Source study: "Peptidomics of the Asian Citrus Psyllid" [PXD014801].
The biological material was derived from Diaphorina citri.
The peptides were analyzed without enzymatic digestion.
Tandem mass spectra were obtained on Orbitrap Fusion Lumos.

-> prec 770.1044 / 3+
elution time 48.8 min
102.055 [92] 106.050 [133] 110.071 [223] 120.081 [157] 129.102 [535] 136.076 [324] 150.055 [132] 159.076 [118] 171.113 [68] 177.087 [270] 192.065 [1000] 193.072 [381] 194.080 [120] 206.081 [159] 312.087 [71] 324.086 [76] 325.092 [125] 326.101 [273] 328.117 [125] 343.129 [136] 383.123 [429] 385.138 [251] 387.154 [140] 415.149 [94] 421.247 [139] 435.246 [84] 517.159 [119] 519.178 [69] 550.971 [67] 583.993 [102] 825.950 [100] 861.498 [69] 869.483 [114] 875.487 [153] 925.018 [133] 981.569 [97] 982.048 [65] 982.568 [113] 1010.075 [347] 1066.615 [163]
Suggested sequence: ANKKENAIISPFSLHVVLGLAS
ID confidence: fairly confident
Chemical formula: C105H174N28O30
Calculated monoisotopic mass: 2307.2951 Da
Precursor error: -1.6 ppm
Explained intensity: 31%
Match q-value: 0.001
Protein: Serine protease inhibitor 3/4 isoform X1 (LOC103518206, A0A3Q0JCE8)
Observed mass: 2307.291 Da
Stretches of unproven order: A1-I8, S10-H15
Peak assignments: E immonium (102.055); y(1) (106.050); H immonium (110.071); F immonium (120.081); y(2)-18 (159.076); y(2) (177.087); b(8)^2 (435.246); b(15)^2 (825.950); b(8) (869.483); b(16)^2 (875.487); b(17)^2 (925.018); b(18)^2 (981.569); b(9) (982.568); b(19)^2 (1010.075); b(20)^2 (1066.615)